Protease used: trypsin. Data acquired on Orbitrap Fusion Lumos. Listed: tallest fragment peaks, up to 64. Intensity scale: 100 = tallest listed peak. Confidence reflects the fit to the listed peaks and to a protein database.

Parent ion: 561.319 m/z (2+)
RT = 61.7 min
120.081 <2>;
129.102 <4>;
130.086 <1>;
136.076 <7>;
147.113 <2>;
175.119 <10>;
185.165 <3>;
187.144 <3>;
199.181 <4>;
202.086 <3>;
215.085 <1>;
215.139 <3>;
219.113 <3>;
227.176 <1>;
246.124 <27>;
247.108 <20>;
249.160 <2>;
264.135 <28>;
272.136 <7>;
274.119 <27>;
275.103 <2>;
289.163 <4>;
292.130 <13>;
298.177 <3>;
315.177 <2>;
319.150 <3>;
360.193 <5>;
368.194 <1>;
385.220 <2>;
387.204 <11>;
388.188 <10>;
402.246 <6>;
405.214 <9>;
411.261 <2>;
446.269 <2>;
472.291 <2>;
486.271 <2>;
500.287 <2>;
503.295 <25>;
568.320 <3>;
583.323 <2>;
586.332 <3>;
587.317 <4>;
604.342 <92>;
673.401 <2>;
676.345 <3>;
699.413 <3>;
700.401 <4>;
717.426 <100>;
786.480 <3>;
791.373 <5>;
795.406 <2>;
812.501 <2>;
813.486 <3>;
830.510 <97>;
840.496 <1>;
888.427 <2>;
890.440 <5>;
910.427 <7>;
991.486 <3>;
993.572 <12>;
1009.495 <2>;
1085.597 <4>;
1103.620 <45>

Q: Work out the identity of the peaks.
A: y6 at 717.43, y7 at 830.51, y5 at 604.34, a2 at 264.14, b2-H2O at 274.12, y4 at 503.30, b2 at 292.13, y8 at 993.57, b3-H2O at 387.20, y1 at 175.12, b3-NH3 at 388.19, b3 at 405.21, y2-NH3 at 272.14, Y immonium at 136.08, y3 at 402.25, y5-NH3 at 587.32, y6-NH3 at 700.40, int(II-CO) at 199.18, y2 at 289.16, int(IT) at 215.14, y6-H2O at 699.41, y7-NH3 at 813.49, y5-H2O at 586.33, int(IT-CO) at 187.14, b2-NH3 at 275.10, y3-NH3 at 385.22, y4-NH3 at 486.27, b4-H2O at 500.29, y7-H2O at 812.50, int(II) at 227.18

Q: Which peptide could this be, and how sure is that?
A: QYIITTINR
Confidence: 0.99